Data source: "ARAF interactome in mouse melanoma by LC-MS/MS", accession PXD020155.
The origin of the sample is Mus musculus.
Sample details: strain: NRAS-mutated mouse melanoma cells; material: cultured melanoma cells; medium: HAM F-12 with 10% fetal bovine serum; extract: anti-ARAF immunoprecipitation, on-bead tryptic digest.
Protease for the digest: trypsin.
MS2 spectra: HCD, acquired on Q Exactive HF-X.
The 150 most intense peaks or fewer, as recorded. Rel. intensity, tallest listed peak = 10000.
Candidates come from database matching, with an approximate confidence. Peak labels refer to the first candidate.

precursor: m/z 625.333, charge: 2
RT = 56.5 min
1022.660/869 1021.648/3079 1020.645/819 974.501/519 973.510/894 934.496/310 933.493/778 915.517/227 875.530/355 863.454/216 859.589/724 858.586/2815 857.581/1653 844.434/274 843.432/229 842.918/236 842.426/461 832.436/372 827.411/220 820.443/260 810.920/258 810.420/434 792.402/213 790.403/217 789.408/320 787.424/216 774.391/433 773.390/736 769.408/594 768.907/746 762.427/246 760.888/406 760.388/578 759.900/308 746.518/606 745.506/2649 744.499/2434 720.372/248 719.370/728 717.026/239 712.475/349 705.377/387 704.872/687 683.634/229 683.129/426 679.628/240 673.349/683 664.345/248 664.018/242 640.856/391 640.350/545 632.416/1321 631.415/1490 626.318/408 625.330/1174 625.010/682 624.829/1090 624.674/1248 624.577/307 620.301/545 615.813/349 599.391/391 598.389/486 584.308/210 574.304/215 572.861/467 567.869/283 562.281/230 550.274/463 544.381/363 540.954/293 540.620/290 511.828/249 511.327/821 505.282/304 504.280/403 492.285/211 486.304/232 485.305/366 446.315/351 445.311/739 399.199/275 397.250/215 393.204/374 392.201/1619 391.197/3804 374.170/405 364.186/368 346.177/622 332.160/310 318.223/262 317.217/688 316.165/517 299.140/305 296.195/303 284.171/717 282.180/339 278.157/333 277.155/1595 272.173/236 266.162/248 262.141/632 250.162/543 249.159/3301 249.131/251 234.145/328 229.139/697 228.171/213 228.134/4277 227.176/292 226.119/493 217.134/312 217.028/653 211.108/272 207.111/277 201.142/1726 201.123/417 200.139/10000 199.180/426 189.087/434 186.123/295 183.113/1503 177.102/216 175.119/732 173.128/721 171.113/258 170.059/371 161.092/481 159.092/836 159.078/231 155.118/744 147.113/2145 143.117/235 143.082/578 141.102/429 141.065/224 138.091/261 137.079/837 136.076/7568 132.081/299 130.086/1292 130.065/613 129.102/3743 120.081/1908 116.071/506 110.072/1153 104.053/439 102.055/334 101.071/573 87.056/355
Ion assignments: 87.056: immonium N, 110.072: immonium H, 120.081: immonium F, 129.102: y(1)-H2O, 130.086: y(1)-NH3, 136.076: immonium Y, 137.079: immonium Y isotope, 147.113: y(1), 249.159: a(2), 250.162: a(2) isotope, 266.162: y(2)-H2O, 277.155: b(2), 278.157: b(2) isotope, 284.171: y(2), 346.177: b(3)-H2O, 364.186: b(3), 625.330: precursor^2+, 773.390: y(6), 774.391: y(6) isotope, 973.510: y(8)
Match: LYSLFNDIHK (confidence 98%)
Modified residues: none | Chemical formula: C59H88N14O16 | Bonds covered: 5 of 9 | Organism: Mus musculus | Observed mass: 1248.651 Da | Order not shown by the fragments: L1-Y2, F5-I8
Probably co-isolated: NLYIISVKGIK, 2+, precursor 624.39. Ions: 228.134: b(2), 317.217: y(3), 391.197: b(3), 445.311: y(4), 504.280: b(4), 544.381: y(5), 631.415: y(6), 744.499: y(7), 857.581: y(8), 1020.645: y(9)